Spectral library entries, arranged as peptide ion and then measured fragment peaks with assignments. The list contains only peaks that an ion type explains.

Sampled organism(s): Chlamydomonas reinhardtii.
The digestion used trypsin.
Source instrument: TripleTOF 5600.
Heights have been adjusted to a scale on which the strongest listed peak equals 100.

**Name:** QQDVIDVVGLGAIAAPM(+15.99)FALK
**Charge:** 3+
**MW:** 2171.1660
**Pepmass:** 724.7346
260.197[20] <y2>
313.186[33] <internal GAIA>
316.135[20] <internal APM(+15.99)>
331.235[20] <y3>
354.136[33] <b3-18>
355.124[20] <b3-17>
454.196[53] <b4-17>
471.226[33] <b4>
722.386[80] <y6>
793.428[80] <y7>
798.395[67] <b7>
800.466[33] <y8-64>
864.475[100] <y8>
954.487[33] <b9>
977.567[40] <y9>
1105.612[33] <y11>
Est. probability: 99%

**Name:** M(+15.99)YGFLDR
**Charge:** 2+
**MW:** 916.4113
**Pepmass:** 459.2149
175.117[35] <y1>
247.108[12] <b2-64>
273.123[6] <y2-17>
283.110[41] <a2>
290.144[17] <y2>
304.128[6] <b3-64>
311.102[29] <b2>
386.206[6] <y3-17>
403.230[6] <y3>
427.215[53] <precursor-64^2>
515.204[6] <b4>
550.302[47] <y4>
607.323[100] <y5>
770.384[29] <y6>
Est. probability: 99%